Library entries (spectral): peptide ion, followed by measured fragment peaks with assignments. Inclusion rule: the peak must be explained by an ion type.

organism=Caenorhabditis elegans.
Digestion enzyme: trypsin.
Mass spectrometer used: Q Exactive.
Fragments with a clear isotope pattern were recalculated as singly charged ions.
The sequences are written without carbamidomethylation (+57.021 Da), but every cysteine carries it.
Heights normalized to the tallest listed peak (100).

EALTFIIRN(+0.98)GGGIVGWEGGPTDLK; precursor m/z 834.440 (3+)
147.113(13) y1
159.091(62) immonium W
173.091(18) a2
183.076(12) b2-H2O
201.086(46) b2
228.135(20) int(GGI)
244.107(7) int(GW)
260.196(26) y2
314.169(8) b3
397.206(18) b4-H2O
687.366(87) y7
816.404(39) y8
970.503(17) y19++
1002.494(9) y9
1044.052(31) y20++
1059.505(100) y10
1158.564(19) y11
1212.633(14) b12-H2O
1343.726(10) b13
1442.726(16) y15
How sure: 0.90

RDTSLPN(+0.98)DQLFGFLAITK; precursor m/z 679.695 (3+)
147.113(16) y1
185.127(2) int(LA)
205.097(3) int(FG)
213.087(4) int(PN(+0.98))
214.154(1) int(QL-CO)
215.138(2) int(IT)
242.150(2) int(QL)
248.160(19) y2
261.161(2) int(LF)
318.182(5) int(LFG)
328.114(27) int(PN(+0.98)D)
352.165(3) int(FGF)
361.245(7) y3
389.217(17) int(QLF)
432.282(11) y4
442.206(4) b4-H2O
456.170(18) int(PN(+0.98)DQ)
460.215(11) b4
545.303(30) a5
545.368(3) y5
555.292(1) b5-H2O
573.299(100) b5
692.436(7) y6
724.379(3) y13-NH3++
749.455(51) y7
785.387(6) b7
896.523(63) y8
900.408(43) b8
1000.463(3) a9
1009.603(6) y9
1028.465(57) b9
1113.547(4) a10
1141.546(25) b10
1464.777(6) y13
How sure: 0.98